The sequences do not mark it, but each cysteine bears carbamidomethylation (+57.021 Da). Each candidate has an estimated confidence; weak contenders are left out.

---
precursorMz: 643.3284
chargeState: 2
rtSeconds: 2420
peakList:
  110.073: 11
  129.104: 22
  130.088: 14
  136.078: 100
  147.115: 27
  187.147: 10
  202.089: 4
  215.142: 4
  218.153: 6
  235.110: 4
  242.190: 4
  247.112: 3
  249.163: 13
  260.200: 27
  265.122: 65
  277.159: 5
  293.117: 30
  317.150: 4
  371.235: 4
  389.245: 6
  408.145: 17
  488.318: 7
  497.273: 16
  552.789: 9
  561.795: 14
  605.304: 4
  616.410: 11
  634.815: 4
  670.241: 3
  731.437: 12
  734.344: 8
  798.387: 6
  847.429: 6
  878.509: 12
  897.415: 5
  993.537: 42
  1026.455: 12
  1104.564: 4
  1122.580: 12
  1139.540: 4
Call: YEDFDKVELK
Assignment confidence: near certain, 99%
Mods: none | Precursor mass error: +14.4 ppm | Matched intensity: 85% | Backbone bonds with an ion: 9 of 9 | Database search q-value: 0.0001
Peak assignments: 129.104 -> y1-H2O; 130.088 -> y1-NH3; 136.078 -> immonium Y; 147.115 -> y1; 242.190 -> y2-H2O; 260.200 -> y2; 265.122 -> a2; 293.117 -> b2; 371.235 -> y3-H2O; 389.245 -> y3; 408.145 -> b3; 488.318 -> y4; 497.273 -> y8++; 552.789 -> y9-H2O++; 561.795 -> y9++; 616.410 -> y5; 634.815 -> precursor-NH3++; 670.241 -> b5; 731.437 -> y6; 878.509 -> y7; 897.415 -> b7; 993.537 -> y8; 1026.455 -> b8; 1104.564 -> y9-H2O; 1122.580 -> y9; 1139.540 -> b9

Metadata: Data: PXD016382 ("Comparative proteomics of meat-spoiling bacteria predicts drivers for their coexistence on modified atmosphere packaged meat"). Experimental condition: material: bacterial cells; medium: meat simulation medium; time: exponential growth phase. Enzymatic digestion was performed using trypsin. Fragmentation was carried out by HCD, with Q Exactive HF-X as the instrument.